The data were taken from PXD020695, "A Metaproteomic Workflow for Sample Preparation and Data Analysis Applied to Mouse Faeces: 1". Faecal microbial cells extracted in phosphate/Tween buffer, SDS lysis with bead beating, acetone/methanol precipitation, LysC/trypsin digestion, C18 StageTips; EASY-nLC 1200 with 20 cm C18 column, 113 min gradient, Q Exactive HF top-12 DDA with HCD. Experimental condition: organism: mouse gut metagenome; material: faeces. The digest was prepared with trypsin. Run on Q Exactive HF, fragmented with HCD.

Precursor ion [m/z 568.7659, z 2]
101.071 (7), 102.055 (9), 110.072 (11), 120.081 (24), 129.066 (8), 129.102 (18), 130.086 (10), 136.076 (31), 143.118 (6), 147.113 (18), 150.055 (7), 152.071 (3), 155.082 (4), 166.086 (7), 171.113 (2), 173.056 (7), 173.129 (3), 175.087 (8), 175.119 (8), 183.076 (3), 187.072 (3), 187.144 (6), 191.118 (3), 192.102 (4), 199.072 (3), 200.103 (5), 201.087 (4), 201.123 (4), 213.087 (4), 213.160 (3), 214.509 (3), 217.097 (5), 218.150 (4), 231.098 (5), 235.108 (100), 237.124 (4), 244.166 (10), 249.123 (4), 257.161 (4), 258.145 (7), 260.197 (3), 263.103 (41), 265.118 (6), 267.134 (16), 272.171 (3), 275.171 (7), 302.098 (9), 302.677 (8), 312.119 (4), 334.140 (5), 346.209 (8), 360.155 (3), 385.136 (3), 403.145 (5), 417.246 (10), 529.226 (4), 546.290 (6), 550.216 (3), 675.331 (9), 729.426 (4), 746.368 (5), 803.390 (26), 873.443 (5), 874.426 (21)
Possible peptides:
#1 DFAGAEEAAQK	99%
Modifications: none | Elemental formula: C48H73N13O19 | Explained intensity: 60% | Cleavages seen: 9 of 10 | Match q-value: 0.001 | Observed mass: 1135.517 Da | Order taken from the database: D1-F2
Explained peaks: 101.071: immonium Q | 102.055: immonium E | 120.081: immonium F | 129.066: internal AG | 129.102: y1-H2O | 130.086: y1-NH3 | 147.113: y1 | 183.076: internal AE-H2O | 200.103: internal AQ | 201.087: internal AE | 235.108: a2 | 257.161: y2-H2O | 258.145: y2-NH3 | 263.103: b2 | 275.171: y2 | 334.140: b3 | 346.209: y3 | 417.246: y4 | 546.290: y5 | 675.331: y6 | 746.368: y7 | 803.390: y8 | 874.426: y9